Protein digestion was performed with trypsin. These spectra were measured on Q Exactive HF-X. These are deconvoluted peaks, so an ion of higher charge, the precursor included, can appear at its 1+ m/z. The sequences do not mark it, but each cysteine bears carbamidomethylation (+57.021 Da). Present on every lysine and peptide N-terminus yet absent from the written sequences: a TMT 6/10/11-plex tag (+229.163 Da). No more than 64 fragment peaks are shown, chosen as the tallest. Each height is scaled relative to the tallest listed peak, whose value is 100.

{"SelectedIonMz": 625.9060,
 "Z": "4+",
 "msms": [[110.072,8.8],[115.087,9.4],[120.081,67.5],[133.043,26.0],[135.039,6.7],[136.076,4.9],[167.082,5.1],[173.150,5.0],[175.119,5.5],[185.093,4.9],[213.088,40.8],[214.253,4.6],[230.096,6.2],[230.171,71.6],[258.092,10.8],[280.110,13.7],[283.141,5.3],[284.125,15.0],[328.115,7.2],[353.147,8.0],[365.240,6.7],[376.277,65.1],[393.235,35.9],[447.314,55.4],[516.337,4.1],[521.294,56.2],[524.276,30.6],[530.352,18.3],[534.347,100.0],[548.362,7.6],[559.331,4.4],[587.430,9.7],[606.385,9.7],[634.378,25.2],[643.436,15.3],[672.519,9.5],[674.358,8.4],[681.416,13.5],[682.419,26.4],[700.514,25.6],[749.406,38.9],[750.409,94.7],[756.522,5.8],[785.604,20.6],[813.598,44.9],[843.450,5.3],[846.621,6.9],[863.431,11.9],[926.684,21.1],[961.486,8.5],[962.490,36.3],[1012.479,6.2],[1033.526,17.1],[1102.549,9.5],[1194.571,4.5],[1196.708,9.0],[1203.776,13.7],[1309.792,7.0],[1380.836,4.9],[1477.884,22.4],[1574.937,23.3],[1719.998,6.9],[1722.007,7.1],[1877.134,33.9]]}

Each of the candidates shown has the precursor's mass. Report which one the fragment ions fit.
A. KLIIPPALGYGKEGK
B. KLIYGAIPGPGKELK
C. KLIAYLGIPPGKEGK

The answer is A, KLIIPPALGYGKEGK.

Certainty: 0.99
Assigned peaks: 136.076 [immonium Y]; 230.171 [tag ion]; 376.277 [y1+]; 587.430 [b1+]; 672.519 [a2+]; 700.514 [b2+]; 785.604 [a3+]; 813.598 [b3+]; 926.684 [b4+]; 1196.708 [y7+]; 1309.792 [y8+]; 1380.836 [y9+]; 1477.884 [y10+]; 1574.937 [y11+]